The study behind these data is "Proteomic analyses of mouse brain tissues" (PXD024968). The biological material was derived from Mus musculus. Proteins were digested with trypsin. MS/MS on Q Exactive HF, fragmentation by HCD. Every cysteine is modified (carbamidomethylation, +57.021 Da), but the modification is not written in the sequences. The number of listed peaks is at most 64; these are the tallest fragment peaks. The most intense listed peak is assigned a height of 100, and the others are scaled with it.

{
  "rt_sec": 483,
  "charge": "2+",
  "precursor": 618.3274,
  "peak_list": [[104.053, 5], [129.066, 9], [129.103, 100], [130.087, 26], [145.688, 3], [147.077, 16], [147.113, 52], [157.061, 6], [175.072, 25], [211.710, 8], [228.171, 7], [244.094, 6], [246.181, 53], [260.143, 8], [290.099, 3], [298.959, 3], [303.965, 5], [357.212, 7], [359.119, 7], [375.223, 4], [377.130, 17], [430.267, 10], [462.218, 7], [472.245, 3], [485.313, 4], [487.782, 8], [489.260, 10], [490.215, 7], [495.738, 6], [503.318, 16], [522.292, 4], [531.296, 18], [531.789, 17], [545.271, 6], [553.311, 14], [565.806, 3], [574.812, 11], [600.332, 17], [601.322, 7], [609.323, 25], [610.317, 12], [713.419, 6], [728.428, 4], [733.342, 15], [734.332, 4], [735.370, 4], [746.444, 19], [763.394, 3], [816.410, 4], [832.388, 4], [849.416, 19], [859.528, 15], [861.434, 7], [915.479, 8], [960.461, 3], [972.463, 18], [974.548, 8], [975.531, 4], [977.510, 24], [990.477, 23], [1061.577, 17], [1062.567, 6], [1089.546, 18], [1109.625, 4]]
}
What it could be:
  SSSDLKDKEVK - 99%
Formula: C51H90N14O21
Monoisotopic mass: 1234.6405 Da
Intensity explained: 77%
Bond coverage: 9 of 10
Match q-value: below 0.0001
Taxon: Mus musculus
Measured neutral mass: 1234.640 Da
Assignments:
129.10	y1-H2O
130.09	y1-NH3
147.08	a2
147.11	y1
157.06	b2-H2O
175.07	b2
228.17	y2-H2O
244.09	b3-H2O
246.18	y2
290.10	internal-SSD
357.21	y3-H2O
359.12	b4-H2O
375.22	y3
377.13	b4
430.27	y7++
462.22	a5
485.31	y4-H2O
487.78	y8++
490.22	b5
495.74	b9++
503.32	y4
522.29	y9-H2O++
531.30	y9++
545.27	b10++
565.81	y10-H2O++
574.81	y10++
600.33	y5-H2O
601.32	y5-NH3
609.32	p-H2O++
728.43	y6-H2O
733.34	b7
746.44	y6
859.53	y7
861.43	b8
972.46	b9-H2O
974.55	y8
990.48	b9
1061.58	y9
1089.55	b10